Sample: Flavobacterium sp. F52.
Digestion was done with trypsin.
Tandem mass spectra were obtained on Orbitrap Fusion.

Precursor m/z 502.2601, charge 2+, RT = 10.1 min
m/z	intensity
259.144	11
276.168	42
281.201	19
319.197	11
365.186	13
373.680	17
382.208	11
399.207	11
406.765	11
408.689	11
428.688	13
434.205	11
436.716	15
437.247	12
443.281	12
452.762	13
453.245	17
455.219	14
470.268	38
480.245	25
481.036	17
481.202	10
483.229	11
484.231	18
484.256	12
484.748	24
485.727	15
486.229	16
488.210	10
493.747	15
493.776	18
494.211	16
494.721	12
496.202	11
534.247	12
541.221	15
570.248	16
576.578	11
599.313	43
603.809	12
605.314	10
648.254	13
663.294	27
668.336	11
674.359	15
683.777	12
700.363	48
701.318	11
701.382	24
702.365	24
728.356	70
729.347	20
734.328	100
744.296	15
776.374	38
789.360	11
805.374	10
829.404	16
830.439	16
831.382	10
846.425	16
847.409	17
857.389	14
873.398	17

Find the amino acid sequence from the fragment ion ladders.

Given a precursor m/z of 502.2601 and a charge of 2+, the neutral mass equals 1002.506 Da.

y ions: C-terminus first, starting mass water plus a proton (19.018):
y2 276.168: +257.150 = perhaps E + K, or R + T (order unknown)
y4 534.247: +258.079 = perhaps E + E
y5 663.294: +129.047 = E
y6 734.328: +71.034 = A
Gap between the last y ion and the whole peptide (MH+): 269.18 = perhaps L/I + R (order unknown)

b series from the N-terminal end, starting value H+ (1.007):
b(n) 470.268: +469.261 = residues not identified by this step
b(n) 599.313: +129.045 = E
b(n) 728.356: +129.043 = E
b(n) 829.404: +101.048 = T
Last b ion to whole peptide (MH+, less water): 156.10 = R

Putting the steps together: [269.18 Da]AEEETR. This is not a full sequence.

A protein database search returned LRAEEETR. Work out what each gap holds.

Gap 269.18 -> LR (269.185)
Peptide mass: 1002.509 Da (calculated).

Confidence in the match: almost certain
What each peak is: [(259.144, "y2-NH3"), (276.168, "y2"), (436.716, "y7-H2O++"), (453.245, "b4-NH3"), (470.268, "b4"), (486.229, "internal RAEE"), (493.747, "p-NH3++"), (534.247, "y4"), (599.313, "b5"), (663.294, "y5"), (700.363, "a6"), (728.356, "b6"), (734.328, "y6"), (829.404, "b7"), (873.398, "y7-NH3")]